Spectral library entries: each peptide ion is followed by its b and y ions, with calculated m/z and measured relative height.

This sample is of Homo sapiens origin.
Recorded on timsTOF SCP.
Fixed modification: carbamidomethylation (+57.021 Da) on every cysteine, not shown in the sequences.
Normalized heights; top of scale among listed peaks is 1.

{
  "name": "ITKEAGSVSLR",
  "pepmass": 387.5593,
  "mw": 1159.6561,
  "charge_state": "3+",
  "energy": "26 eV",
  "moz": [375.235,472.277,524.293,600.335,618.357,689.394,818.437],
  "int": [1.000,0.314,0.367,0.186,0.176,0.229,0.195],
  "ann": ["y3","b4","y10^2","b6","y6","y7","y8"]
}

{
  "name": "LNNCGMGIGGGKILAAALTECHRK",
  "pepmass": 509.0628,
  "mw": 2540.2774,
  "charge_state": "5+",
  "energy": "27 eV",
  "moz": [303.214,342.177,365.177,440.273,472.243,502.208,507.761,559.229,600.303,635.340,691.882,729.346,755.930,830.394,906.977,943.478],
  "int": [0.810,0.962,1.000,0.684,0.684,0.646,0.899,0.620,0.709,0.861,0.646,0.797,0.595,0.494,0.633,0.532],
  "ann": ["y2","b3","y5^2","y3","y7^2","b4","y8^2","b5","y4","y11^2","y12^2","y5","y13^2","y6","b19^2","y7"]
}

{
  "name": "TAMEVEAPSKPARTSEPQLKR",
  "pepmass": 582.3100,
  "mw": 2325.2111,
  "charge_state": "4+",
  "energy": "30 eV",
  "moz": [303.214,304.133,321.208,433.175,557.820,641.409,641.865,705.912,749.428,770.452,797.955,833.473,897.995,947.529],
  "int": [0.390,0.438,0.571,0.552,0.505,0.438,0.581,0.647,1.000,0.876,0.781,0.590,0.448,0.505],
  "ann": ["y2","b3","y5^2","b4","y9^2","y5","y11^2","y12^2","y13^2","y6","y14^2","y15^2","y16^2","y17^2"]
}

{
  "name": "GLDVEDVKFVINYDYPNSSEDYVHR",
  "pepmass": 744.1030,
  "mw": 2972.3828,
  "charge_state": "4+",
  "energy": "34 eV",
  "moz": [286.140,312.178,385.208,409.693,411.246,453.209,496.725,502.258,514.251,553.747,574.310,602.273,608.335,629.278,683.805,689.337,728.346,804.401,818.379,822.850,856.441,879.871,905.411,934.459,992.443,1003.509,1034.997,1102.578,1106.486,1203.539,1215.662,1366.602],
  "int": [0.445,0.240,0.265,0.065,0.450,0.485,0.225,0.445,0.150,0.425,0.210,1.000,0.175,0.265,0.215,0.280,0.280,0.230,0.320,0.305,0.230,0.270,0.220,0.120,0.200,0.100,0.320,0.225,0.160,0.115,0.105,0.175],
  "ann": ["b3","y2","b4","y6^2","y3","y7^2","y8^2","b9^2","b5","y9^2","y4","y10^2","b11^2","b6","y11^2","y5","b7","b14^2","y6","y13^2","b8","y14^2","y7","b16^2","y8","b9","b18^2","b10","y9","y10","b11","y11"]
}

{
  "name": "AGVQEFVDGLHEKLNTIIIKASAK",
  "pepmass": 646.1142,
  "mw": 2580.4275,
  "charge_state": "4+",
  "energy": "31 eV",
  "moz": [228.134,356.193,376.219,485.235,504.314,617.398,730.482,868.525],
  "int": [0.782,0.705,1.000,0.680,0.718,0.705,0.564,0.910],
  "ann": ["b3","b4","y4","b5","y5","y6","y7","y16^2"]
}

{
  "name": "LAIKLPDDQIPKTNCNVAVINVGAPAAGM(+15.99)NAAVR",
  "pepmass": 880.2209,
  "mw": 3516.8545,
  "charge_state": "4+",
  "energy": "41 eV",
  "moz": [270.199,403.203,416.262,426.307,487.248,522.766,539.392,554.324,636.444,677.340,734.361,751.471,799.428,805.398,848.962,854.459,876.436,911.480,973.488,994.557,1046.067,1102.609,1107.641,1200.615],
  "int": [0.294,0.726,0.288,0.343,1.000,0.568,0.370,0.418,0.425,0.329,0.315,0.144,0.377,0.541,0.452,0.370,0.205,0.411,0.212,0.089,0.301,0.438,0.178,0.507],
  "ann": ["b5^2","y8^2","y4","b4","y10^2","y11^2","b5","b10^2","b6","y6","y7","b7","y17^2","y8","y18^2","b15^2","y9","b16^2","y10","b9","b19^2","b20^2","b10","y13"]
}